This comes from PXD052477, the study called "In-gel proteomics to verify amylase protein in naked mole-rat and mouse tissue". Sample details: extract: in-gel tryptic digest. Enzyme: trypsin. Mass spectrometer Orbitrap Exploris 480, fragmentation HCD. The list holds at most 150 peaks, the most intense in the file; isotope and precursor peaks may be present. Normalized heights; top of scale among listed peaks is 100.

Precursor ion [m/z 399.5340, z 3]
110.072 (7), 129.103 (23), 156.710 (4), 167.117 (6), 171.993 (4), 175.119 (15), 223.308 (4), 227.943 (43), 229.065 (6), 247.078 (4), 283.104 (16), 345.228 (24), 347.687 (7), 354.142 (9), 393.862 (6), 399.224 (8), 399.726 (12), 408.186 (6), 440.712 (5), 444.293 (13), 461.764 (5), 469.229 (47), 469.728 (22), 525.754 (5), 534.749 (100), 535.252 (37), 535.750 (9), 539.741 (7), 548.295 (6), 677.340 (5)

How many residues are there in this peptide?
Its length is 10 residues.

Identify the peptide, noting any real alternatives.
KMGGEEFSRR
ID confidence: 0.99

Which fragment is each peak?
175.119 y1, 347.687 y5^2+, 393.862 precursor-NH3^3+, 469.229 y8^2+, 469.728 y8^2+ 13C, 534.749 y9^2+, 535.252 y9^2+ 13C, 535.750 y9^2+ 13C2, 548.295 y4-NH3, 677.340 y5-NH3

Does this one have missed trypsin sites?
2, namely after K1 and R9.

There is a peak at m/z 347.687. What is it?
Peak m/z 347.687 -> y5^2+: the last 5 residues (EFSRR), charge 2+.